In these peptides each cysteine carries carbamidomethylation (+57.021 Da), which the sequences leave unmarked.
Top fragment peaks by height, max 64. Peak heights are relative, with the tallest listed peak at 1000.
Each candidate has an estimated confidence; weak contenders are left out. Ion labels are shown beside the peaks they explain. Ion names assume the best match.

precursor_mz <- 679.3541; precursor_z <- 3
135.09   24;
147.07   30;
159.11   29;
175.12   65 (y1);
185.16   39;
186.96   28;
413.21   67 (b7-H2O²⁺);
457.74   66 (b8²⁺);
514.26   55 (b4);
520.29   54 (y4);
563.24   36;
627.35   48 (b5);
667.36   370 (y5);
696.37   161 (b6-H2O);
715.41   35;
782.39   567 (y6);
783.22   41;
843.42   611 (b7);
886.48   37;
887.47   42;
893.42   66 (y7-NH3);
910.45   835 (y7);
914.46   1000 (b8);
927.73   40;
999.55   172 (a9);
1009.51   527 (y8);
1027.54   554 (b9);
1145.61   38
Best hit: RLEDLSEAIVQDFTLMR (0.99)
PTMs: none | Chemical formula: C88H146N24O29S | Precursor error: -0.2 ppm | Matched intensity: 93% | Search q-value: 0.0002 | Residues whose order the peaks leave open: R1-D4, S6-E7, T14-M16

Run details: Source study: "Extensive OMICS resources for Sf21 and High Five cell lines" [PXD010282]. The study covers Spodoptera frugiperda and Trichoplusia ni. The sample: strain: High Five; material: cells; extract: tryptic peptides, high pH reversed-phase prefractionated; method: MaxQuant Andromeda peak list, HCD FTMS. Cleavage enzyme: trypsin. Peaks come from MaxQuant's processed lists, in which most multiply charged fragments are given as 1+.